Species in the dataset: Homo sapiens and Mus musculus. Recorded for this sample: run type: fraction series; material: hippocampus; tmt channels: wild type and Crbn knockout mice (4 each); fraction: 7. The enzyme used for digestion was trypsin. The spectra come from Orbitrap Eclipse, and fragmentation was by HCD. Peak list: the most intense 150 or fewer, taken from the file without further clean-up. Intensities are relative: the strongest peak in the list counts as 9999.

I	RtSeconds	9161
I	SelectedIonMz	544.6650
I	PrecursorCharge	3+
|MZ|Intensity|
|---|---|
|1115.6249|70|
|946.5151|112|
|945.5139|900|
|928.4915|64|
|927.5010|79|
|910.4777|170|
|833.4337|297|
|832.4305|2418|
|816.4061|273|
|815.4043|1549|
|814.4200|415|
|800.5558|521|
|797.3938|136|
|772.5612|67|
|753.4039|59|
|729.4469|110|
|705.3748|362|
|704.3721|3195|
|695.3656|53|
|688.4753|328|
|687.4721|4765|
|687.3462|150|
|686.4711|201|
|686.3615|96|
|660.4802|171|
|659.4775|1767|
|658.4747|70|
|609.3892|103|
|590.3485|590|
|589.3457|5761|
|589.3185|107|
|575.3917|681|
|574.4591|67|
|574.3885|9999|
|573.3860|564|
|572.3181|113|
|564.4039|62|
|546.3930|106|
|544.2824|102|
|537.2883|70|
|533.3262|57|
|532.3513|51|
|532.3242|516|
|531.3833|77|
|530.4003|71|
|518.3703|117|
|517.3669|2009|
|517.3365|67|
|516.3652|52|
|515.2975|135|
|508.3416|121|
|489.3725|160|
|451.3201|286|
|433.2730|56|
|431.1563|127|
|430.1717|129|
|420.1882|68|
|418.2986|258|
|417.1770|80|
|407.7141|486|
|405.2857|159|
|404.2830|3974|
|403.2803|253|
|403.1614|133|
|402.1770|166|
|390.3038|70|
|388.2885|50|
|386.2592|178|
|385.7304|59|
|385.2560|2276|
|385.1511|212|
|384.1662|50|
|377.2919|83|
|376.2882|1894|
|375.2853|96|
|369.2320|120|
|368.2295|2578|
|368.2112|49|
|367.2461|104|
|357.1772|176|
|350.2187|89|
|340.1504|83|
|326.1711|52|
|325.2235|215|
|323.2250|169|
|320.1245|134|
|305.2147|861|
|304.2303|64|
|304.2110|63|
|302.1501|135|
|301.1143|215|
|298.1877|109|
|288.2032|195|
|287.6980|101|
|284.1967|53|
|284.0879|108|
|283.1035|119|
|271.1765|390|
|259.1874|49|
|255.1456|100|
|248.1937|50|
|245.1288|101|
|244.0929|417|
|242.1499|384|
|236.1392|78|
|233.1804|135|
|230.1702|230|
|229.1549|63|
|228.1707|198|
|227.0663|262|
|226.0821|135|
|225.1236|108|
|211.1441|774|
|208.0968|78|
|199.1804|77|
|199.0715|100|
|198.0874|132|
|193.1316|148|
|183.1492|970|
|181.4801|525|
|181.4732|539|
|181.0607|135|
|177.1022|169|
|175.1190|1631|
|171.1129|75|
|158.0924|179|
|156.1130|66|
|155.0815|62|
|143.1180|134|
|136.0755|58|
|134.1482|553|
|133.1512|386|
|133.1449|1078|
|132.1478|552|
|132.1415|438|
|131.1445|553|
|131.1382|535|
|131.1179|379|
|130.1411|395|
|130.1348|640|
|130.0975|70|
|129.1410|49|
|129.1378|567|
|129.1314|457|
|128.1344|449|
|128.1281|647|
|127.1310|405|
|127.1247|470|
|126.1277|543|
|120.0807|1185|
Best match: (tmtpro)-VIGILQDGFPIR
Chance of being right: 99%
Mods: a TMTpro tag on the N-terminus; Molecular formula: C70[13C]7H127N17[15N]2O19; Calculated monoisotopic mass: 1630.9731 Da; Mass error: +0.0 ppm; Residues whose order the peaks leave open: none
Matched peaks: 120.0807 imm. F; 126.1277 reporter; 127.1247 reporter; 127.1310 reporter; 128.1281 reporter; 128.1344 reporter; 129.1314 reporter; 129.1378 reporter; 129.1410 reporter; 130.1348 reporter; 130.1411 reporter; 131.1382 reporter; 131.1445 reporter; 132.1415 reporter; 132.1478 reporter; 133.1449 reporter; 133.1512 reporter; 134.1482 reporter; 143.1180 internal-IG-CO; 158.0924 y1-NH3; 171.1129 internal-IG; 175.1190 y1; 183.1492 internal-PI-CO; 193.1316 y3^2; 211.1441 internal-PI; 242.1499 internal-LQ; 244.0929 internal-QD; 245.1288 internal-FP; 271.1765 y2-NH3; 284.1967 internal-IGI; 288.2032 y2; 301.1143 internal-QDG; 302.1501 internal-GFP; 305.2147 whole tag; 320.1245 internal-DGF; 357.1772 internal-LQD; 367.2461 y3-H2O; 368.2295 y3-NH3; 369.2320 y3-NH3 iso1; 376.2882 a1; 377.2919 a1 iso1; 385.2560 y3; 386.2592 y3 iso1; 404.2830 b1; 405.2857 b1 iso1; 407.7141 y7-H2O^2; 417.1770 internal-DGFP; 489.3725 a2; 515.2975 y4-NH3; 517.3669 b2; 518.3703 b2 iso1; 532.3242 y4; 533.3262 y4 iso1; 546.3930 a3; 572.3181 y5-NH3; 574.3885 b3; 575.3917 b3 iso1; 589.3457 y5; 590.3485 y5 iso1; 659.4775 a4; 660.4802 a4 iso1; 686.3615 y6-H2O; 687.3462 y6-NH3; 687.4721 b4; 688.4753 b4 iso1; 704.3721 y6; 705.3748 y6 iso1; 772.5612 a5; 800.5558 b5; 814.4200 y7-H2O; 815.4043 y7-NH3; 816.4061 y7-NH3 iso1; 832.4305 y7; 833.4337 y7 iso1; 927.5010 y8-H2O; 928.4915 y8-NH3; 945.5139 y8; 946.5151 y8 iso1; 1115.6249 y10